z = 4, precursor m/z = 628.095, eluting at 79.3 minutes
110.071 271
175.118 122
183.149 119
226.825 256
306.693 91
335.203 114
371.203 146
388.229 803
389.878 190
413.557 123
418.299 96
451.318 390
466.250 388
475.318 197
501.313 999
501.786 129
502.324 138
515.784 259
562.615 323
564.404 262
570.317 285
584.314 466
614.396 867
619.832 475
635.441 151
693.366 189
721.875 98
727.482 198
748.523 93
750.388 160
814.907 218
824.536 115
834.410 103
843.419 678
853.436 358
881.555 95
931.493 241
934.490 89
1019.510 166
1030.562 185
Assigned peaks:
175.118 y1
388.229 y4
501.313 y5
614.396 y6
727.482 y7
824.536 y8
881.555 y9
418.299 b1
475.318 b2
306.693 b3(2+)
335.203 b4(2+)
931.493 b6
466.250 b6(2+)
1030.562 b7
515.784 b7(2+)
584.314 b8(2+)
389.878 b8(3+)
619.832 b9(2+)
413.557 b9(3+)
693.366 b10(2+)
721.875 b11(2+)
750.388 b12(2+)
814.907 b13(2+)
843.419 b14(2+)
562.615 b14(3+)
371.203 y4-17
834.410 b14-18(2+)
110.071 H immonium
Shortlist:
* (+304.21)-IGHGFDVHAFGGEGPIIIGGVR (near certain, 99%)
PTMs: a TMTpro tag on the N-terminus
Formula: C109[13C]7H178N30[15N]2O30
Matched intensity: 77%
Backbone bonds with an ion: 18 of 21
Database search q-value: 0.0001
Neutral mass: 2508.351 Da
Order taken from the database: F5-D6, G19-V21

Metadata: Proteins were digested with trypsin. The measurements were made on Orbitrap Fusion Lumos.